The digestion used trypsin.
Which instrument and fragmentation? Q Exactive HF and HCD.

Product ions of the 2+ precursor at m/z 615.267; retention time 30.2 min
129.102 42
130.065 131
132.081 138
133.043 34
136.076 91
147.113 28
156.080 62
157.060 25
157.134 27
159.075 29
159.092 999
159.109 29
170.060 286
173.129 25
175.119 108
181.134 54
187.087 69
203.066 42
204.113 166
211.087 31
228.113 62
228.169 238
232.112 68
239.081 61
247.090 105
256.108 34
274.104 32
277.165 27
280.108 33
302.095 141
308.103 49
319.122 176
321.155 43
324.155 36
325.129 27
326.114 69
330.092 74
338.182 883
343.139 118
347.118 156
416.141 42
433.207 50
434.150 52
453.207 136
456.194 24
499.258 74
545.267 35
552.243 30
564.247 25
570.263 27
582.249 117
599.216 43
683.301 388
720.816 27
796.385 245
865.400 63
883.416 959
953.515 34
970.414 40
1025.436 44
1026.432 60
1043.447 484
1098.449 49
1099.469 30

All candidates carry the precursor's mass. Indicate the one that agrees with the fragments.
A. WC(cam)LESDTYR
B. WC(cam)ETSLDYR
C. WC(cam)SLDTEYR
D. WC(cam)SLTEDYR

WC(cam)SLTEDYR, listed as D.

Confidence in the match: 99%
Fragment annotation: 159.092 is W immonium, 883.416 is y7, 338.182 is y2, 1043.447 is y8, 683.301 is y5, 796.385 is y6, 319.122 is a2, 347.118 is b2, 453.207 is y3, 582.249 is y4, 175.119 is y1, 136.076 is Y immonium, 865.400 is y7-H2O, 434.150 is b3, 433.207 is y7-H2O++, 1025.436 is y8-H2O, 321.155 is y2-NH3, 416.141 is b3-H2O, 133.043 is C(cam) immonium, 564.247 is y4-H2O